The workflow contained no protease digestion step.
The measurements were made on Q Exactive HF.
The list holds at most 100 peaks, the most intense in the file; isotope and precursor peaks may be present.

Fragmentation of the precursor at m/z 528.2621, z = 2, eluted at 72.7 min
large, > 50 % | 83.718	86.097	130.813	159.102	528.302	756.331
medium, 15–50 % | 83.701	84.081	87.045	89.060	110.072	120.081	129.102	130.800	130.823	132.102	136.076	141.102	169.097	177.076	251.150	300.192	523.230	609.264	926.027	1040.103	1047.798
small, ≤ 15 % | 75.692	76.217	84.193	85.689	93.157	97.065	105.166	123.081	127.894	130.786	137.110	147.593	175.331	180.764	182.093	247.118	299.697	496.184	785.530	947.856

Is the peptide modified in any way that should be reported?
Negative.

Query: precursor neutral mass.
1054.510 Da, from (m/z − 1.00728) × 2.

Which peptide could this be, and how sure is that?
IHNEDFPAL
Estimated probability: 0.95
Not ruled out: none

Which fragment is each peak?
86.097 -> immonium L/I, 110.072 -> immonium H, 120.081 -> immonium F, 132.102 -> y(1), 251.150 -> b(2), 300.192 -> y(3), 609.264 -> b(5), 756.331 -> b(6)

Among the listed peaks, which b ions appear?
b2, b5 and b6.